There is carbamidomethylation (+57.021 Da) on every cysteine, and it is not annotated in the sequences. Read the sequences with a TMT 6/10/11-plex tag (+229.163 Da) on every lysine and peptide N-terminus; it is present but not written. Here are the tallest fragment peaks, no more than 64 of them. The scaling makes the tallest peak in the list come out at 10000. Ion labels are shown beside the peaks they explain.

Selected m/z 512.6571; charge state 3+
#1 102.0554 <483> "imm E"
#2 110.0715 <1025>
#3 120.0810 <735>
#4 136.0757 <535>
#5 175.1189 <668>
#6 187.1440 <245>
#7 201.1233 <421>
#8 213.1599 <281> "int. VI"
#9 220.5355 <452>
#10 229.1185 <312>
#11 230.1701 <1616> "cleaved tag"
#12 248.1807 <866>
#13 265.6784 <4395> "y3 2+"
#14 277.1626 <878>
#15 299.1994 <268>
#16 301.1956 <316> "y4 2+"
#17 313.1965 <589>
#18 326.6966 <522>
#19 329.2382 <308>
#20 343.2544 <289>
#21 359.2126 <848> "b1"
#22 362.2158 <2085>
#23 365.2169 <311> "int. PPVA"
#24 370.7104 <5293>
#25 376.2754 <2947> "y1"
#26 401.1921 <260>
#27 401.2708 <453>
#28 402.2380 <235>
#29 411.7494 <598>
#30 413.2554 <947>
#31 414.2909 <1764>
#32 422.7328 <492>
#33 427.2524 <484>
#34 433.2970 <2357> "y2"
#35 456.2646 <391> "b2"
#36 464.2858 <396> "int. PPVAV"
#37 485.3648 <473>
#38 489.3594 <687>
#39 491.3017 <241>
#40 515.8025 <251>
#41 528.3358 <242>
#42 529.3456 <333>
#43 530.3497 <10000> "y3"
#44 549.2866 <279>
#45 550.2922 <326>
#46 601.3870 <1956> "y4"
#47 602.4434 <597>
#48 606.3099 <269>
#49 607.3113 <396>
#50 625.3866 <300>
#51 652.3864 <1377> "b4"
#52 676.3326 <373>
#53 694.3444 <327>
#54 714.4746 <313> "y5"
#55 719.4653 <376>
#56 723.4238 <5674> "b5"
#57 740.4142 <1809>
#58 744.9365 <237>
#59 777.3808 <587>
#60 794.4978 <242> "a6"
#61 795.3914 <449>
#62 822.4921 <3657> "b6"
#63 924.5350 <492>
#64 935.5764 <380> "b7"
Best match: EPPVAVIAPGK
Chance of being right: 0.99
PTMs: only the fixed ones
Calculated mass: 1534.9489 Da
Precursor mass error: +0.4 ppm
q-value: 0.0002
Source protein: Phenylalanine--tRNA ligase alpha subunit (pheS, A0ABX6NIE3)
Residues: 186-196
Organism: Oceanidesulfovibrio marinus
Order not shown by the fragments: P3-V4

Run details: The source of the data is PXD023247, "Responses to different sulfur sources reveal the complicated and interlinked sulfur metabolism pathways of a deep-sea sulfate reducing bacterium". Sampled organism(s): Oceanidesulfovibrio marinus. Experimental condition: run type: fraction series; strain: CS1; material: cells. Digestion of the proteins employed trypsin. Measured on Q Exactive Plus (HCD).